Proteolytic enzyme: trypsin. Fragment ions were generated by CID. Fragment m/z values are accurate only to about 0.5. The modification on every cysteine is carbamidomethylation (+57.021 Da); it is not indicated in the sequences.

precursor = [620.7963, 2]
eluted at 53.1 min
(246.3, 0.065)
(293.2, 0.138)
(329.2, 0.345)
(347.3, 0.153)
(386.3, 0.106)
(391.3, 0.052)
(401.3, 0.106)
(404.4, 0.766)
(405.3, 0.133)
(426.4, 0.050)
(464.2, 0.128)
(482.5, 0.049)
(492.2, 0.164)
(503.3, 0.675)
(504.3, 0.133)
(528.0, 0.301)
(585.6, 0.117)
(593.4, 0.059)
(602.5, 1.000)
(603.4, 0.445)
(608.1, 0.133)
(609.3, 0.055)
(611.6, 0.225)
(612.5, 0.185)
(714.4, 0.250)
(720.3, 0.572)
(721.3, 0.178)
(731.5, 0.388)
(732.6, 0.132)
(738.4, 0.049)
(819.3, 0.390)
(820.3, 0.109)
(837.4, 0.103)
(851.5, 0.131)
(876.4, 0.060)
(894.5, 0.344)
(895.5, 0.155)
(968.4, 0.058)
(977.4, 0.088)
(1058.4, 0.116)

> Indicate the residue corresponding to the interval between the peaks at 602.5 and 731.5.
Measured gap 129.0 versus residue mass 129.0: a match to glutamate (E).

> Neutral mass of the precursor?
The m/z less the proton mass (1.00728), all multiplied by 2, is 1239.578 Da.

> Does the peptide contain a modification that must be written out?
None.

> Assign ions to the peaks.
y2 at 246.3, y4 at 404.4, y5 at 503.3, y6 at 602.5, y7 at 731.5, y8 at 894.5, y9++ at 528.0, b6 at 738.4, b7 at 837.4, y4-H2O at 386.3, y7-NH3 at 714.4, b3-H2O at 329.2, b4-H2O at 492.2, b6-H2O at 720.3, b7-H2O at 819.3, b9-H2O at 977.4, y3 or b3 at 347.3, y4 13C at 405.3, y5 13C at 504.3, y6 13C at 603.4, b6-H2O 13C at 721.3, y7 13C at 732.6, b7-H2O 13C at 820.3, y8 13C at 895.5

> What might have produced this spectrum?
EGCYEVVGTVK, probability 0.99

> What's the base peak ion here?
The identity of the m/z 602.5 peak is y6: the last 6 residues (VVGTVK), charge 1+.

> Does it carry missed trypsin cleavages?
No site was missed.